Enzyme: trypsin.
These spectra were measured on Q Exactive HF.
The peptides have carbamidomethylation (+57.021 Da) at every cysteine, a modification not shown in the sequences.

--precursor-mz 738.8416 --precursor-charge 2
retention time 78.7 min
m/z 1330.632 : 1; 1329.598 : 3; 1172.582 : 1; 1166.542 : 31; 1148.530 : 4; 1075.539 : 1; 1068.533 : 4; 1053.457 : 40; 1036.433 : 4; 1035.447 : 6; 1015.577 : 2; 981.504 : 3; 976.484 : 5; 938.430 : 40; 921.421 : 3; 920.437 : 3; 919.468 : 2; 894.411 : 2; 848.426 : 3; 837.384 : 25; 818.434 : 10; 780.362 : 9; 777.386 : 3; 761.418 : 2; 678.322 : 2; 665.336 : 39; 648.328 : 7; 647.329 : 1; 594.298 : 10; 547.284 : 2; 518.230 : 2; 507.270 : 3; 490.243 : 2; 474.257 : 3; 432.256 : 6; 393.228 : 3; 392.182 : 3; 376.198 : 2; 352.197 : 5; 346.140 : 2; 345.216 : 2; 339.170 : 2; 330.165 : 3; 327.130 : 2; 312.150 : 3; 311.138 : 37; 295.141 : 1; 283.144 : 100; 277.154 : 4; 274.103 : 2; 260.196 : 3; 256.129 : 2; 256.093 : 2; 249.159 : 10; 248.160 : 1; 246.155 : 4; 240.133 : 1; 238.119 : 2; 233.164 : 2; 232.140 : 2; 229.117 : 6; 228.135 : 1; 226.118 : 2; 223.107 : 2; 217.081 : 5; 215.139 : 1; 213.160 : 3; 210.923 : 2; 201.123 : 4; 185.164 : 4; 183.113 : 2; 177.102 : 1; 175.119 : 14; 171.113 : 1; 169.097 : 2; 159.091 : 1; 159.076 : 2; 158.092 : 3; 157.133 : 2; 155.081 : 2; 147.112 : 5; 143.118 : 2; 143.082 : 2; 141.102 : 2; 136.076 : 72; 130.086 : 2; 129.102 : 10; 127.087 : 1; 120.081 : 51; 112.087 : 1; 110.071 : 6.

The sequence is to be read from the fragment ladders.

A precursor at m/z 738.8416 with charge 2+ means a neutral mass of 1475.669 Da.

y ladder, starting at 19.018 for water plus a proton, read from the C-terminus:
y1 175.119: +156.101 = R
y2 246.155: +71.036 = A
y3 393.228: +147.073 = F
y4 507.270: +114.042 = N
y5 594.298: +87.028 = S
y6 665.336: +71.038 = A
y7 780.362: +115.026 = D
y8 837.384: +57.022 = G
y9 938.430: +101.046 = T
y10 1053.457: +115.027 = D
y11 1166.542: +113.085 = L/I
y12 1329.598: +163.056 = Y
MH+ exceeds the last y ion by 147.08, corresponding to F

Result: FYLDTGDASNFAR, 1475.668 Da (calculated). The masses do not tell L from I, so that choice is not read from the ladders.

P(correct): 99%
Annotation: a(2)+ at 283.144 | imm(Y) at 136.076 | imm(F) at 120.081 | y(9)+ at 938.430 | y(10)+ at 1053.457 | y(6)+ at 665.336 | b(2)+ at 311.138 | y(11)+ at 1166.542 | y(8)+ at 837.384 | y(1)+ at 175.119 | y(5)+ at 594.298 | internal-YL-CO at 249.159 | y(7)+ at 780.362 | y(10)-H2O+ at 1035.447 | internal-LD at 229.117 | internal-DT at 217.081 | internal-YL at 277.154 | y(2)+ at 246.155 | internal-LD-CO at 201.123 | y(10)-NH3+ at 1036.433 | y(11)-H2O+ at 1148.530 | internal-YLD at 392.182 | internal-LDT at 330.165 | y(12)+ at 1329.598 | y(4)+ at 507.270 | y(3)+ at 393.228 | y(1)-NH3+ at 158.092 | internal-TG at 159.076 | y(10)-H2O++ at 518.230 | internal-DTG at 274.103 | y(3)-NH3+ at 376.198 | y(4)-NH3+ at 490.243 | internal-DTG-H2O at 256.093 | imm(R-NH3) at 112.087 | y(6)-H2O+ at 647.329